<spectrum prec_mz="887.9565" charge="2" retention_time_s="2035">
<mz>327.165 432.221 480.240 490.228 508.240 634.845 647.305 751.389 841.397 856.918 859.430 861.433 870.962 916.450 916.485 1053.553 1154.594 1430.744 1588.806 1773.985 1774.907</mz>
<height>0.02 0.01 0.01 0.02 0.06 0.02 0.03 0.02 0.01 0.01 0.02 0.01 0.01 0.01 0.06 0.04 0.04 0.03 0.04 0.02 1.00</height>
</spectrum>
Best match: SVSAYITHGVLSGAAADR
Conf.: 99%
Molecular formula: C76H123N23O26 | Theoretical neutral mass: 1773.9010 Da | Error: -1.4 ppm | Explained intensity: 94% | Precursor neutral mass: 1773.898 Da
Labelled peaks:
precursor: 1774.91
y10: 916.49
b5: 508.24
y16: 1588.81
y11: 1053.55
y12: 1154.59
y7: 647.31
y14: 1430.74
b8: 859.43
b5-H2O: 490.23
y15^2: 751.39
b4-H2O: 327.17
b9: 916.45
y4: 432.22

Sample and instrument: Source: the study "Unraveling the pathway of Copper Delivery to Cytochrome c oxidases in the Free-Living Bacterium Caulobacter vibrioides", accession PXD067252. The origin of the sample is Caulobacter vibrioides NA1000. The protein sample was treated with trypsin for digestion. Instrument of acquisition: timsTOF Pro.